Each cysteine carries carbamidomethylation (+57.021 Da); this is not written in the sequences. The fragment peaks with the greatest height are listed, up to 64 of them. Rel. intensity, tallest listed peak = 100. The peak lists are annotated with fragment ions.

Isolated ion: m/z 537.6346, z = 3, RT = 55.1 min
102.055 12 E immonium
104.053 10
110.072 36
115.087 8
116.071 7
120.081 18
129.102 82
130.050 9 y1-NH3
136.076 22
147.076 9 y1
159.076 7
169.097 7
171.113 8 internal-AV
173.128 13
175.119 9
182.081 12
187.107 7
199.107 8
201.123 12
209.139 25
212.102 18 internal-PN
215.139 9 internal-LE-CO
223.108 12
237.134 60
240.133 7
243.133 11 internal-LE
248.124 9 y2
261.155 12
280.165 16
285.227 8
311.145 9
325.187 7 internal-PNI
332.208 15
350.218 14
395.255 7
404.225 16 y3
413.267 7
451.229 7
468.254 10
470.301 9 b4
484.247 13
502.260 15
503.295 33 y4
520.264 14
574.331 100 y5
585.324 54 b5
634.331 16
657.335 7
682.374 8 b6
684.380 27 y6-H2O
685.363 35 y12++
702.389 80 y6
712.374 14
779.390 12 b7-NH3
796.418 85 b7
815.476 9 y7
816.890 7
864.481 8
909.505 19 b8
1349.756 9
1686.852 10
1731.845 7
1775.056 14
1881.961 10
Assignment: KLEVDPNIQAVRTQ
Assignment confidence: almost certain, 99%
Modified residues: none
Calculated mass: 1609.8788 Da
Error: +2.0 ppm
Share of listed intensity explained: 48%
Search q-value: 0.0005
Protein match: Keratin, type II cytoskeletal 8 (Krt8, P11679)
Position in protein: 83-96
Neutral mass: 1609.882 Da

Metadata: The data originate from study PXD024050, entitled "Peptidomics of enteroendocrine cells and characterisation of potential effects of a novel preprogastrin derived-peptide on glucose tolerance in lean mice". Source organism: Mus musculus. Peptidomics of mouse enteroendocrine cells (FACS-purified NeuroD1/YFP-positive cells), gastrointestinal tissue and primary intestinal culture supernatants to identify novel gut-derived peptides. Designs include regional comparison along the gut, basal versus forskolin/IBMX/glucose-stimulated secretion, and lean versus high fat diet-fed mice. Selected candidate peptides were then tested in vivo for effects on glucose tolerance. There was no protease digestion in this experiment. What were the spectra measured on? Q Exactive.